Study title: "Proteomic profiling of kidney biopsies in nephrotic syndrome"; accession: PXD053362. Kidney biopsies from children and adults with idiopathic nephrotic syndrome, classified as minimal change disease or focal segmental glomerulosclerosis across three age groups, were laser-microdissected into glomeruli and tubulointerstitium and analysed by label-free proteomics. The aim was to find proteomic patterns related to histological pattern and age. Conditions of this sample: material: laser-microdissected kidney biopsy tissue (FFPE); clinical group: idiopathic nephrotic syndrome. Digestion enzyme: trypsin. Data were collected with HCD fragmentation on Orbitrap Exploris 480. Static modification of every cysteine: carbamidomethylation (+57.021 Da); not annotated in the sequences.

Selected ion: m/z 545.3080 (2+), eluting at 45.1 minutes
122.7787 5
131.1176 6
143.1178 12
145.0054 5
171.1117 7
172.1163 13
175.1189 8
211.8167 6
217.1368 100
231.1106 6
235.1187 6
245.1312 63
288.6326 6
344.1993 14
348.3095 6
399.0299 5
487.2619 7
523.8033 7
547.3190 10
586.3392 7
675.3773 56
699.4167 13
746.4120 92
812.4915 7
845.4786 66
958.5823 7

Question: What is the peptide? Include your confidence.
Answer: MLVAGATSIAR 99%

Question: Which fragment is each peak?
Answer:
217.1368  a2
746.4120  y8
845.4786  y9
245.1312  b2
675.3773  y7
344.1993  b3
143.1178  int VA-CO
547.3190  y5
175.1189  y1
171.1117  int VA

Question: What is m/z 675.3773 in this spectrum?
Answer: m/z 675.3773 is identified as y7, representing the last 7 residues (GATSIAR), charge 1+.

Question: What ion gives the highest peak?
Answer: Ion: a2. m/z: 217.1368. Corresponds to the first 2 residues (ML), charge 1+, minus CO.

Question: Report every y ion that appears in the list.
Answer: y1, y5, y7, y8 and y9.

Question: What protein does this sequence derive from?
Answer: Vinculin (VCL, P18206), residues 748 to 758.